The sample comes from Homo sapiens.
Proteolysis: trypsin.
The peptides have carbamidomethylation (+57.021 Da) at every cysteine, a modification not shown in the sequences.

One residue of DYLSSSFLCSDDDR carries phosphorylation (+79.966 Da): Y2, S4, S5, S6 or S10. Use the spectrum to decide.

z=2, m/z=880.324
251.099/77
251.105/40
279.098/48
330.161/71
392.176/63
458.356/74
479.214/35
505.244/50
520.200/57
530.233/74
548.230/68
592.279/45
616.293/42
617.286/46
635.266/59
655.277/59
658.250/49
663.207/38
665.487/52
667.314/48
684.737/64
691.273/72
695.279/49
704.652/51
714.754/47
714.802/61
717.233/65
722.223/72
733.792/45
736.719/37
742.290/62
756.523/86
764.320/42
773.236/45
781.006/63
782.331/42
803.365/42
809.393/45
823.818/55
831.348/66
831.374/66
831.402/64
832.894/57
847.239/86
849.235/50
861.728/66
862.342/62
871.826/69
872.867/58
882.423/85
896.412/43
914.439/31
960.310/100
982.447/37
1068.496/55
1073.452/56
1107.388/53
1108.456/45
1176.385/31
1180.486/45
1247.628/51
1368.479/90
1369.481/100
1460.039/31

S10 fits y6 at 847.239, y7 at 960.310 and b9 at 1073.452; the alternative, S6, fails to. S10 fits y6 at 847.239, y7 at 960.310 and b9 at 1073.452; the alternative, S5, fails to. A modification at S10 accounts for y6 at 847.239, y7 at 960.310 and b9 at 1073.452, whereas one at S4 does not. The modification resides on S10; written in full, DYLSSSFLCS[+79.9663]DDDR.

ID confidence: probable
Peak identities:
a2 251.105
b2 279.098
b3 392.176
b4 479.214
y4 520.200
b5-H2O 548.230
b6-H2O 635.266
y11²⁺ 684.737
b7-H2O 782.331
parent-H3PO4²⁺ 831.348
y6 847.239
y7-H3PO4 862.342
parent-NH3²⁺ 871.826
y7 960.310
b9 1073.452
y8 1107.388
y9-H2O 1176.385
y11 1368.479
y11 iso1 1369.481